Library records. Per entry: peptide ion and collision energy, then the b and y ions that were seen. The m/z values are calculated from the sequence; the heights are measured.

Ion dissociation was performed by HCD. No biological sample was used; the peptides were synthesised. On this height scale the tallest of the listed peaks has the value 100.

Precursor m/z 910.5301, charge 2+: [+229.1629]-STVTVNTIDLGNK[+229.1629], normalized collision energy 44
317.202,60 b1;
376.276,40 y1;
418.250,100 b2;
490.319,22 y2;
517.318,68 b3;
547.340,36 y3;
618.366,72 b4;
660.424,40 y4;
717.434,20 b5;
775.451,14 y5;
831.477,21 b6;
888.535,10 y6;
932.525,8 b7;
989.583,4 y7;
1045.609,2 b8;
1103.626,4 y8;
1160.636,8 b9;
1202.694,2 y9;
1303.742,2 y10

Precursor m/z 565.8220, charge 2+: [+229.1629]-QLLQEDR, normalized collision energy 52
175.119,92 y1;
290.146,30 y2;
358.229,100 b1;
419.188,4 y3;
471.313,55 b2;
547.247,3 y4;
584.397,14 b3;
660.331,3 y5;
712.456,2 b4;
773.415,2 y6

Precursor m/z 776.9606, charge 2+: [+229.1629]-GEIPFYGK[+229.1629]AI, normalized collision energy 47
287.192,19 b1;
416.234,100 b2;
529.318,20 b3;
560.397,4 y3;
617.418,10 y4;
626.371,5 b4;
773.440,5 b5;
780.482,5 y5;
927.550,2 y6;
936.503,2 b6;
1024.603,5 y7

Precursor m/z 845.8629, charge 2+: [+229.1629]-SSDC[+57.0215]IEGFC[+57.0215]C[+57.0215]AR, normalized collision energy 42
175.119,75 y1;
246.156,16 y2;
317.202,35 b1;
404.234,17 b2;
406.187,18 y3;
519.261,100 b3;
566.217,14 y4;
679.292,87 b4;
713.286,6 y5;
770.307,62 y6;
792.376,29 b5;
899.350,16 y7;
921.419,28 b6;
978.440,38 b7;
1012.434,8 y8;
1125.508,5 b8;
1172.465,30 y9;
1374.524,6 y11

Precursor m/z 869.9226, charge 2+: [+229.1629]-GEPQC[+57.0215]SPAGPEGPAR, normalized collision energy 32
175.119,12 y1;
287.192,10 b1;
343.209,4 y3;
400.230,58 y4;
416.234,100 b2;
513.287,3 b3;
626.326,7 y6;
641.346,11 b4;
662.309,12 y13^2;
683.347,10 y7;
754.384,4 y8;
801.376,13 b5;
851.437,29 y9;
888.408,24 b6;
938.469,13 y10;
1056.498,15 b8;
1098.500,11 y11;
1113.520,15 b9;
1210.572,1 b10;
1226.558,3 y12;
1323.611,81 y13;
1339.615,25 b11;
1396.636,6 b12;
1452.654,4 y14;
1564.726,6 b14

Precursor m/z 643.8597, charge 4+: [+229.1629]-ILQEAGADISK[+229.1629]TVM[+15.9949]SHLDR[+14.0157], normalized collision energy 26
189.135,21 y1;
277.656,9 y4^2;
343.254,15 b1;
394.690,10 y6^2;
449.254,12 y9^3;
456.338,25 b2;
515.959,36 y11^3;
554.305,22 y4;
577.980,31 y13^3;
584.397,47 b3;
596.987,35 y14^3;
620.666,43 y15^3;
641.337,22 y5;
673.377,23 y9^2;
713.440,85 b4;
716.893,99 y10^2;
773.435,32 y11^2;
784.477,37 b5;
788.372,59 y6;
792.972,15 b11^2;
795.435,21 b18^3;
830.948,72 y12^2;
841.498,32 b6;
843.496,17 b12^2;
866.467,35 y13^2;
894.977,100 y14^2;
930.496,25 y15^2;
1027.562,42 b8